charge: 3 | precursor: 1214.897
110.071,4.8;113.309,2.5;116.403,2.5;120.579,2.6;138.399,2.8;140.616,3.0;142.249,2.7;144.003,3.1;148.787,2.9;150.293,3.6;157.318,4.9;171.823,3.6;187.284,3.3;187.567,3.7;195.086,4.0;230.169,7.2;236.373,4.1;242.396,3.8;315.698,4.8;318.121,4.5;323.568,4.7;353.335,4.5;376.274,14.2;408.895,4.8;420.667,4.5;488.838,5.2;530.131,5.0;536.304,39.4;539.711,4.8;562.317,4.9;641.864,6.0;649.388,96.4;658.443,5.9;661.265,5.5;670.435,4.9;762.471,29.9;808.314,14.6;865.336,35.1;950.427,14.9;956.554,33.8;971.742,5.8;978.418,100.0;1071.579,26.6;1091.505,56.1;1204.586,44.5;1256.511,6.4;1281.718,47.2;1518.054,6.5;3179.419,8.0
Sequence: [+229.1629]-C[+57.0215]EEC[+57.0215]GLLLSSEGEC[+57.0215]QGC[+57.0215]YPLDGHILC[+57.0215]K[+229.1629]
Certainty: 90%
PTMs: a TMT 6/10/11-plex tag on the N-terminus, carbamidomethylation on C1, carbamidomethylation on C4, carbamidomethylation on C14, carbamidomethylation on C17, carbamidomethylation on C26 and a TMT 6/10/11-plex tag on K27; Monoisotopic mass: 3641.6698 Da; Explained intensity: 80%; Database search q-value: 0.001; Protein: Thyroid receptor-interacting protein 6 (TRIP6, Q15654); Protein positions: 432-458; Precursor neutral mass: 3641.669 Da
Assignments:
- 978.418: b6
- 649.388: y3
- 1091.505: b7
- 1281.718: y9
- 1204.586: b8
- 536.304: y2
- 865.336: b5
- 956.554: y6
- 762.471: y4
- 1071.579: y7
- 950.427: a6
- 808.314: b4
- 376.274: y1
- 230.169: cleaved tag
- 110.071: H immonium
- 195.086: int(GH)

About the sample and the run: The sample originates from Homo sapiens. Sample details: strain: hiPSC-derived retinal pigment epithelium (from IMR-90 fibroblast iPSCs); material: cells. The proteins had been digested by trypsin. Instrument of acquisition: Q Exactive. Note that fragments of known charge are reported as if singly charged.